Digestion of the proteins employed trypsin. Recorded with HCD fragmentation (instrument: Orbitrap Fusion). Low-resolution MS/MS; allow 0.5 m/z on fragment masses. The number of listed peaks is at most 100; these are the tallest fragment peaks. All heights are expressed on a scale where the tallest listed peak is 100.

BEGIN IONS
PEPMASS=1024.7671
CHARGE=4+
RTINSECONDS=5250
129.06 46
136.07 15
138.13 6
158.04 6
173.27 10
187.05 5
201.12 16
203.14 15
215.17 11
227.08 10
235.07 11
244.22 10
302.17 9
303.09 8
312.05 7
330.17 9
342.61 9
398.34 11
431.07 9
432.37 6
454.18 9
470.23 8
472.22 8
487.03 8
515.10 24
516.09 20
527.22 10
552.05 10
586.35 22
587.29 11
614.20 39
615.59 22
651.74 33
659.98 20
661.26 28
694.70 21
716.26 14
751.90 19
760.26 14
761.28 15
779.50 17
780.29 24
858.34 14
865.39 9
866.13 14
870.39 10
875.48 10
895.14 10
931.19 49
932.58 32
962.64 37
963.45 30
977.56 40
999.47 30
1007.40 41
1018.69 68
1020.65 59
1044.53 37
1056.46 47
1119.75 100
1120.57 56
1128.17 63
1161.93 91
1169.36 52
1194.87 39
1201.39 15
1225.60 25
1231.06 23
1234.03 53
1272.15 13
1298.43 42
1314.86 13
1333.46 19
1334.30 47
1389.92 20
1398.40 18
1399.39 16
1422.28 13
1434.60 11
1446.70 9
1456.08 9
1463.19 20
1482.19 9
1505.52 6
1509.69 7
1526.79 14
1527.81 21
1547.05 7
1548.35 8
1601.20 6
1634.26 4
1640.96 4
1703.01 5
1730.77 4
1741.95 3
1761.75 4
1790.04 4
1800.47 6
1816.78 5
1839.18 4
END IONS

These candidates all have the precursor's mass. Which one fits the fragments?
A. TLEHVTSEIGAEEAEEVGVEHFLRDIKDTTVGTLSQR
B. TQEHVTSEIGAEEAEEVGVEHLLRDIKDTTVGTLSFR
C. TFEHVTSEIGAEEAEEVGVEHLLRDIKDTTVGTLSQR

Best fit: C

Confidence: confident
Ion assignments: y6+ (661.26); y7+ +V (760.26); y8++ +T (431.07); y9+ +T (962.64); y12++ +IKD (659.98); y15+ +LRD (1703.01); y18+++ +EHL (694.70); y20++ +GV (1119.75); y21++ +V (1169.36); y22++ +E (1234.03); y23++ +E (1298.43); y24++ +A (1333.46); y25++ +E (1398.40); y25+++ (932.58); y26++ +E (1463.19); y28++ +GA (1526.79); y31+++ +SEI (1128.17); y32++ +T (1741.95); y32+++ (1161.93); y33+++ +V (1194.87); b4+ (515.10); b5+ +V (614.20); b8+ +TSE (931.19); b9+ +I (1044.53); b12++ +GAE (651.74); b21+++ (761.28); b26++ (1446.70); b27+++ +K (1007.40); y1-NH3+ (158.04); y5-H2O+ or a5+ (586.35); b25++ or y25-NH3++ (1389.92)